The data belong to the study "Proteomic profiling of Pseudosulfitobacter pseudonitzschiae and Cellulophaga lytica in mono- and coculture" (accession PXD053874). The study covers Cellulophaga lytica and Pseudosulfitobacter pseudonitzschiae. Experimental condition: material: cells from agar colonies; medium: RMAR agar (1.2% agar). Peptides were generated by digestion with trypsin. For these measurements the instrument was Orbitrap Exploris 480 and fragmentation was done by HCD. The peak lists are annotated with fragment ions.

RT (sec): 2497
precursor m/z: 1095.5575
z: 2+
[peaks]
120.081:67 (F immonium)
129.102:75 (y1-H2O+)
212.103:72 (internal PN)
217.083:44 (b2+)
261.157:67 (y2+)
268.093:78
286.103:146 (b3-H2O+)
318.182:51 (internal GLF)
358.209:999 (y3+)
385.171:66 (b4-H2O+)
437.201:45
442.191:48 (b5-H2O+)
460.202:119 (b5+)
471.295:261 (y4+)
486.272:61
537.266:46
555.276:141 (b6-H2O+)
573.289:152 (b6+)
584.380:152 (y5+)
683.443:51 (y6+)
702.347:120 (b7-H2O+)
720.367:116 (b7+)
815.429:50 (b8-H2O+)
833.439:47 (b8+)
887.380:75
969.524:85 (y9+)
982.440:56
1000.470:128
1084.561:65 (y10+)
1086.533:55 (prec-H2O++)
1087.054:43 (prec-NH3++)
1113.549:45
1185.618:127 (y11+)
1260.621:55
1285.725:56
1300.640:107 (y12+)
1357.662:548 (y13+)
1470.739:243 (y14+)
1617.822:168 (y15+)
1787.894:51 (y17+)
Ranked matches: {"DTSVGLFLGDTDGNDVLLPNK": "confident, 99%"}
Elemental formula: C95H152N24O35
Calculated monoisotopic mass: 2189.0852 Da
Error: +7.0 ppm
Source protein: GntR family transcriptional regulator (Celly_2688, F0RAE2)
Protein positions: 14-34
Protein's organism: Cellulophaga lytica
Order not shown by the fragments: D1-T2, S3-V4, G13-D15, N20-K21